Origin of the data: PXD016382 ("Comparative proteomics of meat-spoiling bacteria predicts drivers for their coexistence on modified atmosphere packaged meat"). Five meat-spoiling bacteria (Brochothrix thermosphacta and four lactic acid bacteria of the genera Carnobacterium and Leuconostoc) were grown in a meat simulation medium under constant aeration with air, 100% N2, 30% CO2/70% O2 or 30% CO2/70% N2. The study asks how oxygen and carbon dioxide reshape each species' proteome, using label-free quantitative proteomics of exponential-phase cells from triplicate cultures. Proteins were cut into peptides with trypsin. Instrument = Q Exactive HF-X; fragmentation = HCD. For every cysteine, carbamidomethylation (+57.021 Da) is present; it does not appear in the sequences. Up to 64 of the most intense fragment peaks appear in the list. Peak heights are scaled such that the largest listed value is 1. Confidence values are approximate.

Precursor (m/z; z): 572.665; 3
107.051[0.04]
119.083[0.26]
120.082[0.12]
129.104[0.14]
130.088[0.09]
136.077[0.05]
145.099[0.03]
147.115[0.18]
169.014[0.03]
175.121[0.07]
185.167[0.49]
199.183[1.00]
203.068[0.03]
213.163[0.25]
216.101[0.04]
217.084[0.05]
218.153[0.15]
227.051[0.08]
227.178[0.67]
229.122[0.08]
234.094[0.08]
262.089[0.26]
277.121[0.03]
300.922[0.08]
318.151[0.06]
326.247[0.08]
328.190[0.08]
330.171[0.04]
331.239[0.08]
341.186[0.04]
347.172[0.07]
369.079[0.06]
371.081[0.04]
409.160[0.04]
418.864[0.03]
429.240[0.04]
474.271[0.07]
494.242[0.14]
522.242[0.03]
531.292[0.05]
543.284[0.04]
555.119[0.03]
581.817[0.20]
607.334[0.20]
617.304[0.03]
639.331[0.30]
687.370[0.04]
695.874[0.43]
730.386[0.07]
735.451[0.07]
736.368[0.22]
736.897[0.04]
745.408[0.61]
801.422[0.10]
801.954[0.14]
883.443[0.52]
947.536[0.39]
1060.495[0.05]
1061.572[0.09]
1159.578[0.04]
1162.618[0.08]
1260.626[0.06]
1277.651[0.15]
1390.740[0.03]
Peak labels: 120.082 is Imm-F, 129.104 is y1-H2O, 130.088 is y1-NH3, 147.115 is y1, 185.167 is int LV-CO, 199.183 is a2, 213.163 is int LV, 216.101 is int TN, 217.084 is int DT, 218.153 is y2, 227.178 is b2, 229.122 is int ID, 277.121 is int FE, 326.247 is b3, 328.190 is int VID, 330.171 is int IDT, 331.239 is y3, 341.186 is int PDK, 429.240 is int VIDT, 474.271 is y8++, 531.292 is y9++, 581.817 is y10++, 617.304 is int PDKFE, 639.331 is y11++, 695.874 is y12++, 730.386 is int PDKFEL, 735.451 is y6, 736.897 is y13-NH3++, 745.408 is y13++, 801.954 is y14++, 947.536 is y8, 1061.572 is y9, 1162.618 is y10, 1260.626 is y11-NH3, 1277.651 is y11, 1390.740 is y12
Candidates, best first:
1. ILVIDTNPDKFELAK (high)
Elemental formula: C79H130N18O24; Matched intensity: 70%; Bond coverage: 11 of 14; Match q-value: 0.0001; Species: Carnobacterium maltaromaticum; Precursor neutral mass: 1714.973 Da
Another precursor seems to contribute: TCFELFGDR, 2+, precursor 572.77. Ions: 175.121 is y1, 262.089 is b2, 347.172 is y3, 409.160 is b3, 494.242 is y4, 736.368 is y6, 883.443 is y7